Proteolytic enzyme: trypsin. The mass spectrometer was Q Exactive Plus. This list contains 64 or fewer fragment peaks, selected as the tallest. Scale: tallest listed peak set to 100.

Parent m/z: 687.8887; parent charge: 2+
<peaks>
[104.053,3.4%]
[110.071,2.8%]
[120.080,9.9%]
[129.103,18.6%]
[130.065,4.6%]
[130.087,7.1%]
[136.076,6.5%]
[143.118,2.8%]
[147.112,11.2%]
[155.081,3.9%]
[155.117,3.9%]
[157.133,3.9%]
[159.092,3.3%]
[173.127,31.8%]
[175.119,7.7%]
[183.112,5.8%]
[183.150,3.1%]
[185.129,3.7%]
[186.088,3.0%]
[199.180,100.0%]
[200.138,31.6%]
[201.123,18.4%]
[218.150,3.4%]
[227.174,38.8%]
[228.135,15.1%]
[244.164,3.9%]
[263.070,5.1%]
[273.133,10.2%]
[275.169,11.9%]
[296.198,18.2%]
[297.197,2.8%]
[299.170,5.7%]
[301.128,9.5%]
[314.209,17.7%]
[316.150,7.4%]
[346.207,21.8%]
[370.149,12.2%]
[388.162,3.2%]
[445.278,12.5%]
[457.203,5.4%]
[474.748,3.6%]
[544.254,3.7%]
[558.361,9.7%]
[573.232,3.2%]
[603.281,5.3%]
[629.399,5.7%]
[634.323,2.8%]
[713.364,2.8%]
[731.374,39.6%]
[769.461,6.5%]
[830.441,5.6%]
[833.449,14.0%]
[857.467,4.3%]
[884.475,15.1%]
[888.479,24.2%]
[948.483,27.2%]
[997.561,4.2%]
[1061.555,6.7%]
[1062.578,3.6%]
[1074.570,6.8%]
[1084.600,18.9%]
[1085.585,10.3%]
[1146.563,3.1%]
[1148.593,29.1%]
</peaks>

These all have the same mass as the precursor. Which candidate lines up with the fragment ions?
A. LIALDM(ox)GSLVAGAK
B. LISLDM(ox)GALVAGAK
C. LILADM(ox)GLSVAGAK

B (LISLDM(ox)GALVAGAK). The number of matched b and y ions is 8 for A, 14 for B and 7 for C.

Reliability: almost certain, 99%
Peak annotations: 104.05 imm(M) | 129.10 y1-H2O | 130.09 y1-NH3 | 147.11 y1 | 157.13 internal AL-CO | 185.13 internal AL | 199.18 a2 | 200.14 y2-H2O | 201.12 y2-NH3 | 218.15 y2 | 227.17 b2 | 228.14 internal VAG | 263.07 internal DM(ox) | 275.17 y3 | 296.20 b3-H2O | 299.17 internal VAGA | 314.21 b3 | 316.15 internal SLD | 346.21 y4 | 445.28 y5 | 474.75 y10²⁺ | 558.36 y6 | 629.40 y7 | 833.45 y9 | 884.48 y10-CH4SO | 948.48 y10 | 997.56 y11-CH4SO | 1061.56 y11 | 1084.60 y12-CH4SO | 1148.59 y12